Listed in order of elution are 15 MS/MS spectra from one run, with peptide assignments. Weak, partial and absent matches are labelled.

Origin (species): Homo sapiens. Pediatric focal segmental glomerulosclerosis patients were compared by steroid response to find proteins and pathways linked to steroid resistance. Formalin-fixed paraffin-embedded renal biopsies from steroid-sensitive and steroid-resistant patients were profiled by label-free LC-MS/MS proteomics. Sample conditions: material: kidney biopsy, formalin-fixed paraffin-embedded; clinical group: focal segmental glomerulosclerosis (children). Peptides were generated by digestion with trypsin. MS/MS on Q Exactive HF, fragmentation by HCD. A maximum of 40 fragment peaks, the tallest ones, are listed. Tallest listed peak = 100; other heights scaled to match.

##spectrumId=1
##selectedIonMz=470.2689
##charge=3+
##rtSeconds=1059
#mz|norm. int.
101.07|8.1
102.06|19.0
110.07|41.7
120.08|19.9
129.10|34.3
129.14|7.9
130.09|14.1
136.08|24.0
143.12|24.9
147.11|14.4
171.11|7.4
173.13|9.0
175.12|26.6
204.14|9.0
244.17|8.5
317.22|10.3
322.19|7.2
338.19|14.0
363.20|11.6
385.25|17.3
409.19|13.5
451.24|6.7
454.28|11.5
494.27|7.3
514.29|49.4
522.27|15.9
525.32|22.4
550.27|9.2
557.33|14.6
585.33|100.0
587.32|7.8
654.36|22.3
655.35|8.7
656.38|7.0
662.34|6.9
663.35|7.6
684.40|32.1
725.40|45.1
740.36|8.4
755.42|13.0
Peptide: no peptide assigned

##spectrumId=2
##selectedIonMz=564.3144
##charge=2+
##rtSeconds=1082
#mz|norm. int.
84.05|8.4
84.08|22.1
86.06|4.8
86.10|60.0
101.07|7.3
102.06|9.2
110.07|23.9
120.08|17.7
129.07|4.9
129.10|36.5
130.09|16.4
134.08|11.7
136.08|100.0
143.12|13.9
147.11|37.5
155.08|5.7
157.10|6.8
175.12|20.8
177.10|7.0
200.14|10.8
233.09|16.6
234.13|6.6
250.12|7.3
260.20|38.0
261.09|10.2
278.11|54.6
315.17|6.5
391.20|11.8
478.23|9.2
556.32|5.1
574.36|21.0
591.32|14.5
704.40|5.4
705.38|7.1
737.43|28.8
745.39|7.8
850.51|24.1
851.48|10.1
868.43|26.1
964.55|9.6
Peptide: YNLYGK[Methyl]DIK
Conf.: 65%
Other possibilities: YNLYGKD[Methyl]IK [20%]
Positional isomers that this scan does not fully resolve.
Identified fragments (top candidate):
147.11: y1 +K
260.20: y2 +I
574.36: y5 +GK[Methyl]D
737.43: y6 +Y
850.51: y7 +L
964.55: y8 +N
278.11: b2 +YN
391.20: b3 +L
868.43: b7
129.10: y1-18
130.09: y1-17
261.09: b2-17
250.12: a2
200.14: GK[Methyl] internal
315.17: GK[Methyl]D internal
478.23: YGK[Methyl]D internal
84.08: Imm-K-17
86.10: Imm-L/I
136.08: Imm-Y

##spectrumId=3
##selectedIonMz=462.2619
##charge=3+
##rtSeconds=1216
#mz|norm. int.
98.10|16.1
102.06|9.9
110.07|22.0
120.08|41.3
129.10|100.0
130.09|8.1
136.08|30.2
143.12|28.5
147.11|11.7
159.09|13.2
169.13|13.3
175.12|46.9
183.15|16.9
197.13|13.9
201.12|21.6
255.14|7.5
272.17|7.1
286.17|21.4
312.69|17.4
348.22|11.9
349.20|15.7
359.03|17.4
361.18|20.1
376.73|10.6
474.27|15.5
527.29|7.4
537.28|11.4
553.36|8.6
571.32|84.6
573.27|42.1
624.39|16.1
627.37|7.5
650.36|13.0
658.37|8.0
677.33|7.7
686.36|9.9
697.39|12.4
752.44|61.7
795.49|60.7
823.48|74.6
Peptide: KE[Methyl]WDLKPIADR
Conf.: 50%
Other possibilities: K[Methyl]EWDLKPIADR [40%]
Positional isomers that this scan does not fully resolve.
Identified fragments (top candidate):
175.12: y1 +R
361.18: y3 +AD
474.27: y4 +I
571.32: y5 +P
286.17: y5(2+)
573.27: b4
686.36: b5 +L
255.14: b2-17
159.09: Imm-W

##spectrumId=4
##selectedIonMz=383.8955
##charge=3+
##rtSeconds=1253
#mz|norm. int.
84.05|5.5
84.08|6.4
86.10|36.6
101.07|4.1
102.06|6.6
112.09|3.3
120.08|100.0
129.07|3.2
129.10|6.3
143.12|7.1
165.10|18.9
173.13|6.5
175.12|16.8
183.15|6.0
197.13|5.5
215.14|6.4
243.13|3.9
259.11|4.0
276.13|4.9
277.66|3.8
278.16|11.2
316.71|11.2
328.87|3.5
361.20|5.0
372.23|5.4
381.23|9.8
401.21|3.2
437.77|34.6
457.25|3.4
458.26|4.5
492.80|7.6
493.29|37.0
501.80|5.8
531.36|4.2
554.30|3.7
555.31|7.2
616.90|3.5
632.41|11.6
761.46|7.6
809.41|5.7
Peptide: FQLETSLK[Dimethyl]R
Conf.: 85%
Modified residues: dimethylation on K8 | Molecular formula: C52H88N14O15 | Monoisotopic mass: 1148.6554 Da | Precursor mass error: +8.1 ppm | Bonds covered: 6 of 8
Identified fragments:
175.12: y1 +R
531.36: y4 +SLK[Dimethyl]
632.41: y5 +T
316.71: y5(2+)
761.46: y6 +E
381.23: y6(2+)
437.77: y7(2+) +L
501.80: y8(2+) +Q
276.13: b2 +FQ
372.23: y6-18(2+)
492.80: y8-18(2+)
493.29: y8-17(2+)
259.11: b2-17
215.14: LE-28 internal
243.13: LE internal
84.05: Imm-E-18
86.10: Imm-L/I
101.07: Imm-Q
102.06: Imm-E
112.09: Imm-R-17
120.08: Imm-F

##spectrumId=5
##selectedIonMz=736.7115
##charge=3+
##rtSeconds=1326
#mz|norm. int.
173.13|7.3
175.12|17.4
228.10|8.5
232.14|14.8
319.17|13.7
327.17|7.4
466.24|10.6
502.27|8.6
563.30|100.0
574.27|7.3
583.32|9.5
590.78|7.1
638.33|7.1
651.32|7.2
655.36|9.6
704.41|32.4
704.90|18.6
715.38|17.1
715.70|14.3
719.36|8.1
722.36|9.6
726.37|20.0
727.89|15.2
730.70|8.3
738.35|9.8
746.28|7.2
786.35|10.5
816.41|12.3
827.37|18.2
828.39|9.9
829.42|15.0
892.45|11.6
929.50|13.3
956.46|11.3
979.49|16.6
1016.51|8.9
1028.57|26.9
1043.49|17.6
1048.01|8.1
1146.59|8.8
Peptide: ISGASEK[Dimethyl]DIVHSGLAYTM[Oxidation]ER
Conf.: 35%
Identified fragments:
175.12: y1 +R
786.35: y6
956.46: y8 +GL
1043.49: y9 +S
590.78: y10(2+) +H
1048.01: y19(2+)
816.41: b8
929.50: b9 +I
1028.57: b10 +V
583.32: b11(2+) +H
655.36: b13(2+) +SG
892.45: y8-64
979.49: y9-64
173.13: a2
715.38: precursor-64(3+)
730.70: precursor-18(3+)

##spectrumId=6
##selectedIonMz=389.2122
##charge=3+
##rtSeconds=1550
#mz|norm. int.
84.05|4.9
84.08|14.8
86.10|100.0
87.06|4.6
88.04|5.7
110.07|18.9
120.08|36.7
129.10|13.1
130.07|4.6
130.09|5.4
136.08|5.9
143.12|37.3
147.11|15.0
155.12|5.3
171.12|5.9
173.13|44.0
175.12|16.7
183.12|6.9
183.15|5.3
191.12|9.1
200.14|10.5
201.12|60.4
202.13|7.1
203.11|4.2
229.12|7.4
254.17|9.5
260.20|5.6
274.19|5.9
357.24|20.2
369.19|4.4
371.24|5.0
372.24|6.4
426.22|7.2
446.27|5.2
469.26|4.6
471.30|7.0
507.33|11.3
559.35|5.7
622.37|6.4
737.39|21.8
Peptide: DLSLDDFK[Dimethyl]GK
Conf.: 85%
Modified residues: dimethylation on K8 | Molecular formula: C52H84N12O18 | Monoisotopic mass: 1164.6027 Da | Precursor mass error: +10.4 ppm | Bonds covered: 5 of 9
Identified fragments:
147.11: y1 +K
507.33: y4 +FK[Dimethyl]G
254.17: y4(2+)
622.37: y5 +D
737.39: y6 +D
369.19: y6(2+)
469.26: y8(2+) +SL
229.12: b2 +DL
129.10: y1-18
130.09: y1-17
88.04: a1
201.12: a2
84.08: Imm-K-17
86.10: Imm-L/I
120.08: Imm-F

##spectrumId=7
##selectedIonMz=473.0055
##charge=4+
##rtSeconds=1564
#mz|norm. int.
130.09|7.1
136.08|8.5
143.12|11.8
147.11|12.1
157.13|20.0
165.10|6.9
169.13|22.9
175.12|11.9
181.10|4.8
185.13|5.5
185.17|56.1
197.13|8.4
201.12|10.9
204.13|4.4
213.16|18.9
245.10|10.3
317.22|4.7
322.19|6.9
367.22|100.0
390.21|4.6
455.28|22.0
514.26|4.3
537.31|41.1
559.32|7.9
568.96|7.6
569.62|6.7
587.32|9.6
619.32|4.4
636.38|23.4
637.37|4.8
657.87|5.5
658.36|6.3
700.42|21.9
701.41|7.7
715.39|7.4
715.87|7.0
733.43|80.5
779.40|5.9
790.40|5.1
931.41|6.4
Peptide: ALFQDIKK[Methyl]PAEDEWGK
Conf.: 15%
Other possibilities: ALFQDIK[Methyl]KPAEDEWGK [15%]
Positional isomers that this scan does not fully resolve.
Identified fragments (top candidate):
147.11: y1 +K
204.13: y2 +G
390.21: y3 +W
931.41: y8
657.87: y11(2+) +IKK[Methyl]
779.40: y13(2+) +QD
568.96: y14(3+) +F
185.13: b2 +AL
130.09: y1-17
157.13: a2

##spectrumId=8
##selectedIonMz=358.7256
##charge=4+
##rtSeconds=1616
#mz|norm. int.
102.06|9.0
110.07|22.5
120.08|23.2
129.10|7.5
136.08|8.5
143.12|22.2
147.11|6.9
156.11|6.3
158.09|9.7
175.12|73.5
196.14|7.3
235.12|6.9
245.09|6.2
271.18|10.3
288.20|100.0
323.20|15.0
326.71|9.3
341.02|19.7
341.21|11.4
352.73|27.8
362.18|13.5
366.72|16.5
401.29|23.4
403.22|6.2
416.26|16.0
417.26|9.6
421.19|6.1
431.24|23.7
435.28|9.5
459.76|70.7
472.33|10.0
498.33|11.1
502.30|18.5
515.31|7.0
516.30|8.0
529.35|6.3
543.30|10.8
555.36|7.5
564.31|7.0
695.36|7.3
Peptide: LK[Methyl]LEPHEGLLLR
Conf.: 65%
Other possibilities: LKLE[Methyl]PHEGLLLR [20%]
Positional isomers that this scan does not fully resolve.
Identified fragments (top candidate):
175.12: y1 +R
288.20: y2 +L
401.29: y3 +L
498.33: b4
366.72: b6(2+) +PH
431.24: b7(2+) +E
459.76: b8(2+) +G
516.30: b9(2+) +L
158.09: y1-17
271.18: y2-17
235.12: PH internal
421.19: PHEG internal
102.06: Imm-E
110.07: Imm-H

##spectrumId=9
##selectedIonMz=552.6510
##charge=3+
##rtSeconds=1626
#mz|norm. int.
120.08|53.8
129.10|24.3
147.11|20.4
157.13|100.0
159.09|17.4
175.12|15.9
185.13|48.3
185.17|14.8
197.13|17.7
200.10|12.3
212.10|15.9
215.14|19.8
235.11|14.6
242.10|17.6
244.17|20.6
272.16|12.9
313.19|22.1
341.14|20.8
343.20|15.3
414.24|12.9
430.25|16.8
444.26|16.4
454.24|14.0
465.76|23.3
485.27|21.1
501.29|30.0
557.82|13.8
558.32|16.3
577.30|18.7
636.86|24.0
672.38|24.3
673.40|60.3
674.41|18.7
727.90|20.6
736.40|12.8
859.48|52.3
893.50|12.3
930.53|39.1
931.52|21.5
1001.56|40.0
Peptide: ALQASALAAWGGK[Dimethyl]AANK
Conf.: 70%
Identified fragments:
147.11: y1 +K
673.40: y7
859.48: y8 +W
430.25: y8(2+)
930.53: y9 +A
465.76: y9(2+)
1001.56: y10 +A
501.29: y10(2+)
557.82: y11(2+) +L
636.86: y13(2+) +SA
672.38: y14(2+) +A
736.40: y15(2+) +Q
185.13: b2 +AL
313.19: b3 +Q
129.10: y1-18
727.90: y15-17(2+)
157.13: a2
200.10: QA internal
343.20: ASAL internal
159.09: Imm-W

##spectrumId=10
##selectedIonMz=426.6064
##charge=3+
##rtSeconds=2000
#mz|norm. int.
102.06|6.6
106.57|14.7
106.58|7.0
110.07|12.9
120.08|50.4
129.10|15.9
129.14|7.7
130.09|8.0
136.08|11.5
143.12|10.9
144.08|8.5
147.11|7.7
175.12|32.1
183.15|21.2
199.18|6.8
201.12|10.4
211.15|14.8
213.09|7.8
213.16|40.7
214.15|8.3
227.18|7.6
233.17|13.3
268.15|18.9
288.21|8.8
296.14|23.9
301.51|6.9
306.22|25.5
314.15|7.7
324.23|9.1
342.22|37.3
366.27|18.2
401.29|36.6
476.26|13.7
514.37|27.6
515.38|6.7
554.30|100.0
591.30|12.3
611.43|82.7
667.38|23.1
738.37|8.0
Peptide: K[Dimethyl]ANPDLPILIR
Conf.: 60%
Identified fragments:
175.12: y1 +R
288.21: y2 +I
401.29: y3 +L
514.37: y4 +I
611.43: y5 +P
306.22: y5(2+)
342.22: b3 +K[Dimethyl]AN
554.30: b5 +PD
667.38: b6 +L
211.15: b2-17
129.14: a1
199.18: IL-28 internal
213.09: PD internal
227.18: IL internal

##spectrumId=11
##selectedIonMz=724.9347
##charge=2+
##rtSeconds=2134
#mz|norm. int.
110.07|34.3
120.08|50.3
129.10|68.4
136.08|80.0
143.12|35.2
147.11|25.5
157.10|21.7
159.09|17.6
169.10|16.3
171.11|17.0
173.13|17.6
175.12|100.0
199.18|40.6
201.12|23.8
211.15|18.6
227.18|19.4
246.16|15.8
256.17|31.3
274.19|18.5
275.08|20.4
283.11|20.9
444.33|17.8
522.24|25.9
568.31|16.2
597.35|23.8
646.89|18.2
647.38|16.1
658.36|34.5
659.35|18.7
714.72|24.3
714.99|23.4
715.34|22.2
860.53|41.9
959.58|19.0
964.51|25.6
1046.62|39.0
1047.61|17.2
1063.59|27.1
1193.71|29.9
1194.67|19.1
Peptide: GVVFSVTTVDLK[Dimethyl]R
Conf.: 90%
Modified residues: dimethylation on K12 | Molecular formula: C66H113N17O19 | Monoisotopic mass: 1447.8399 Da | Precursor mass error: +10.3 ppm | Bonds covered: 6 of 12
Identified fragments:
175.12: y1 +R
444.33: y3 +LK[Dimethyl]
860.53: y7
1046.62: y9 +SV
1193.71: y10 +F
597.35: y10(2+)
646.89: y11(2+) +V
157.10: b2 +GV
256.17: b3 +V
129.10: a2
173.13: VT-28 internal
201.12: VT internal
120.08: Imm-F

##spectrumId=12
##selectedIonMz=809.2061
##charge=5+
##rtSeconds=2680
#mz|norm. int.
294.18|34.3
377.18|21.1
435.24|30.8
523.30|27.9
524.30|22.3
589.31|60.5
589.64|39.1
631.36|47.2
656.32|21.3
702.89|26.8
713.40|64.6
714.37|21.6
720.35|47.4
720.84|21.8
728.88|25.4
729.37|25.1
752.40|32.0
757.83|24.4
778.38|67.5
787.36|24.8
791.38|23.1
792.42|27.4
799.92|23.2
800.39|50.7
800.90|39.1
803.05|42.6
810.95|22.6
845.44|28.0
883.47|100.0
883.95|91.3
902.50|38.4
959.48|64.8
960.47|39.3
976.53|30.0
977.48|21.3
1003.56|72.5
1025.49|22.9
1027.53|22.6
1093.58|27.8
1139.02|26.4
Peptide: VYNLDFNPPH[Carbamidomethyl]VHGIDDVTGEPLVQQEDDKPEAVAAR
Conf.: 15%
Other possibilities: VYNLDFNPPHVH[Carbamidomethyl]GIDDVTGEPLVQQEDDKPEAVAAR [15%]
Positional isomers that this scan does not fully resolve.
Identified fragments (top candidate):
713.40: y7
778.38: y14(2+)
883.47: y16(2+) +PL
589.31: y16(3+)
377.18: b3 +VYN
1139.02: b20(2+)
656.32: y12-17(2+)
720.35: y13-17(2+)

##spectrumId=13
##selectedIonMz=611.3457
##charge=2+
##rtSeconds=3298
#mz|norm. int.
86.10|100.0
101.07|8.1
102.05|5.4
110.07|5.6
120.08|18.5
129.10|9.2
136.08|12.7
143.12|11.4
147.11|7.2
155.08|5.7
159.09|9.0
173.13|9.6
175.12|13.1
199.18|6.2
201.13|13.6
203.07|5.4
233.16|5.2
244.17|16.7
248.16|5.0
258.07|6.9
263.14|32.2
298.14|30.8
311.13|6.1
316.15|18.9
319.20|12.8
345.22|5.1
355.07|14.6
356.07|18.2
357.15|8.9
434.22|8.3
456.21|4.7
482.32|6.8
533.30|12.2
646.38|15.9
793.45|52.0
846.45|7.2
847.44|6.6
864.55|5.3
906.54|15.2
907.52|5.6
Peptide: no reliable match

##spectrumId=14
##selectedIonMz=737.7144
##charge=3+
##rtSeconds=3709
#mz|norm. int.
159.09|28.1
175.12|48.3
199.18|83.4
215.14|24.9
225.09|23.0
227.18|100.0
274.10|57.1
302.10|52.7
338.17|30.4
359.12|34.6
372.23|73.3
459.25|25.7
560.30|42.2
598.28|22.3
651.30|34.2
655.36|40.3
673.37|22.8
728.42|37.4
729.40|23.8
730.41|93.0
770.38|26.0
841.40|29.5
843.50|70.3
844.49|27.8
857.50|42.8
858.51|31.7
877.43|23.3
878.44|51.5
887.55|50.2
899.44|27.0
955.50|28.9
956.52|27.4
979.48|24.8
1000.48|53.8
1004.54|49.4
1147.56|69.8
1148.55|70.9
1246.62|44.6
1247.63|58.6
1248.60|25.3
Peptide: [Carbamidomethyl]-DEGWLAEHM[Oxidation]LILGITSPAGK
Conf.: 20%
Other possibilities: DE[Carbamidomethyl]GWLAEHM[Oxidation]LILGITSPAGK [10%]
Positional isomers that this scan does not fully resolve.
Identified fragments (top candidate):
372.23: y4
459.25: y5 +S
560.30: y6 +T
730.41: y8 +GI
843.50: y9 +L
955.50: y18(2+)
302.10: b2 +[Carbamidomethyl]-DE
359.12: b3 +G
274.10: a2
159.09: Imm-W

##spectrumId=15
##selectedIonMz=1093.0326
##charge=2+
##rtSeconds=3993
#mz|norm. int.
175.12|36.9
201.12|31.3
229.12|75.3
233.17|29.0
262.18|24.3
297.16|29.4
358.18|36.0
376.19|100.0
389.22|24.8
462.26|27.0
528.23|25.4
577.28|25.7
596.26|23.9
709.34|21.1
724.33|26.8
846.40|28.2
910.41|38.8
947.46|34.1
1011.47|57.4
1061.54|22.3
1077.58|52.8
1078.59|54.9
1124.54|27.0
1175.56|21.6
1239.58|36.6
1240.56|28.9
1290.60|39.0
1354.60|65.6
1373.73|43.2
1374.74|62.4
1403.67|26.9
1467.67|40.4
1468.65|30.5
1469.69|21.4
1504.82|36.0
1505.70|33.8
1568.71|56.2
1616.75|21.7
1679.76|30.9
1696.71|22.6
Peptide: EVFIQTLDDLTWM[Oxidation]DAETK[Methyl]
Conf.: 70%
Other possibilities: EVFIQTLDDLTWM[Oxidation]DAE[Methyl]TK [15%]
Positional isomers that this scan does not fully resolve.
Identified fragments (top candidate):
262.18: y2 +TK[Methyl]
462.26: y4 +AE
577.28: y5 +D
724.33: y6 +M[Oxidation]
910.41: y7 +W
1011.47: y8 +T
1124.54: y9 +L
1239.58: y10 +D
1354.60: y11 +D
1467.67: y12 +L
1568.71: y13 +T
229.12: b2 +EV
376.19: b3 +F
846.40: y7-64
947.46: y8-64
1175.56: y10-64
1403.67: y12-64
1679.76: y14-17
358.18: b3-18
201.12: a2
389.22: FIQ internal